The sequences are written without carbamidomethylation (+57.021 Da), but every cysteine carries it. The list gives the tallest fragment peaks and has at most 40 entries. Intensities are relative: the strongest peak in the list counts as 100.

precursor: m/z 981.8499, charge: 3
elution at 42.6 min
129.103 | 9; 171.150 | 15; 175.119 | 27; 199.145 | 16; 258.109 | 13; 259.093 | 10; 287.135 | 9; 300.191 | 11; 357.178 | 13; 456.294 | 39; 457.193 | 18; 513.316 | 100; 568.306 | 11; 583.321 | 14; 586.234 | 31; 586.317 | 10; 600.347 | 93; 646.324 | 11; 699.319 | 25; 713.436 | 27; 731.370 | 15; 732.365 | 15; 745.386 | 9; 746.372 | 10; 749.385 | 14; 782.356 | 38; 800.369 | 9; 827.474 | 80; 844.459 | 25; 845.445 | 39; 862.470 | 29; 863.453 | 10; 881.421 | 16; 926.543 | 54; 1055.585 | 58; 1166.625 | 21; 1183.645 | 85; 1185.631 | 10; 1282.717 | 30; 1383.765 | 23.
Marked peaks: y1 +R (175.119); y4 +PAL (456.294); y5 +G (513.316); y6 +S (600.347); y7 +L (713.436); y8 +N (827.474); y9 +V (926.543); y10 +E (1055.585); y11 +Q (1183.645); y12 +V (1282.717); y13 +T (1383.765); b2 +VV (199.145); b3 +T (300.191); b6 +ANT (586.317); b7 +Y (749.385); b8 +L (862.470); y6-NH3 (583.321); y11-NH3 (1166.625); b6-H2O (568.306); b7-H2O (731.370); b7-NH3 (732.365); b8-H2O (844.459); b8-NH3 (845.445); a2 (171.150); internal QE (258.109); internal EE (259.093); internal TAN (287.135); internal VQE (357.178); internal PTEE (457.193); internal PTEEE (586.234); internal PTEEEL (699.319)
Putative IDs:
1. VVTANTYLPTEEELTVQEVNLSGPALR [very high, 99%]
PTMs: none | Chemical formula: C129H211N33O45 | Calculated mass: 2942.5237 Da | Precursor mass error: +1.4 ppm | Bond coverage: 16 of 26 | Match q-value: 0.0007 | Source protein: NADH dehydrogenase [ubiquinone] 1 alpha subcomplex subunit 8 (ANN_20745, A0ABQ8SDF9)

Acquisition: Sample: Periplaneta americana. Experimental condition: material: brain tissue; treatment: commercial pesticide (Laxman Rekha). The proteins were cleaved with trypsin. Instrument: Q Exactive (fragmentation by HCD).